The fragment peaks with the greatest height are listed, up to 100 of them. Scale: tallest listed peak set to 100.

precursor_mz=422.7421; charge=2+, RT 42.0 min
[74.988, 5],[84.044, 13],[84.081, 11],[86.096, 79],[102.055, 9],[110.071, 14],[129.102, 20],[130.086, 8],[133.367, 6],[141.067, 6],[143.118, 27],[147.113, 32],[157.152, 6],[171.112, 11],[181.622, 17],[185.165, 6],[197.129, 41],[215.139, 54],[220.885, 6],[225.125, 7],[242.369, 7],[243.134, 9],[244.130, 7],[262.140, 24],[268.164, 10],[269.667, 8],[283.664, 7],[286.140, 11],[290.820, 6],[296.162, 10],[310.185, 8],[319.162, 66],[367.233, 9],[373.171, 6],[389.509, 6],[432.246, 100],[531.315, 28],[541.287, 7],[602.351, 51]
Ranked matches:
  ELAVLGDK 99%
Modifications: none | Molecular formula: C37H65N9O13 | Calculated monoisotopic mass: 843.4702 Da | Error: -0.6 ppm | Bonds covered: 6 of 7 | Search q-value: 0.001 | Observed mass: 843.470 Da
What each peak is: 432.246 y4, 86.096 immonium L/I, 319.162 y3, 215.139 a2, 602.351 y6, 147.113 y1, 531.315 y5, 143.118 internal AV-CO, 262.140 y2, 129.102 y1-H2O, 84.044 immonium E-H2O, 286.140 internal LGD, 84.081 immonium K-NH3, 171.112 internal AV, 296.162 b3-H2O, 102.055 a1, 243.134 b2, 130.086 y1-NH3, 225.125 b2-H2O, 244.130 y2-H2O

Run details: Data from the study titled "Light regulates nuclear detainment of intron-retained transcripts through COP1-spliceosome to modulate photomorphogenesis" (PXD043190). The sample was obtained from Arabidopsis thaliana. Experimental condition: genotype: DCS2 overexpression (YFP tag); treatment: immunoprecipitation bait DCS2 (YFP tag). Peptides were generated by digestion with trypsin. Instrument = Orbitrap Fusion; fragmentation = HCD.